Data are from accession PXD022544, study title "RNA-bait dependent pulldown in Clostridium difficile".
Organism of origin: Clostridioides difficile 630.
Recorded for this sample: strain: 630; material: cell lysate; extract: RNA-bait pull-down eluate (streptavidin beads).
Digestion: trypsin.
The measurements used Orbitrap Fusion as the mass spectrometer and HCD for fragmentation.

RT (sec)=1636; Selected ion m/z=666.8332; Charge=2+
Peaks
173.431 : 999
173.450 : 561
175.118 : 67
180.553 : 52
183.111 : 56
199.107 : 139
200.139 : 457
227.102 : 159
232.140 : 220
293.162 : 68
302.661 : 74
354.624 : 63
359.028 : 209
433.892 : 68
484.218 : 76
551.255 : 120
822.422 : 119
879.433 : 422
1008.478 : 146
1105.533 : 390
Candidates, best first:
1) NIPEGGTLGFDGR (confidence 0.99)
Modified residues: none | Chemical formula: C57H89N17O20 | Precursor mass error: +3.7 ppm | Matched intensity: 50% | Bond coverage: 7 of 12 | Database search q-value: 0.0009 | Protein: Peptidase, M24 family (CD630_22610, Q185D0) | Protein positions: 103-115 | Organism: Clostridioides difficile
Peak annotations: a2 (200.14); y9 (879.43); y11 (1105.53); y2 (232.14); internal PE (227.10); y10 (1008.48); internal PE-CO (199.11); y5 (551.26); y8 (822.42); y1 (175.12)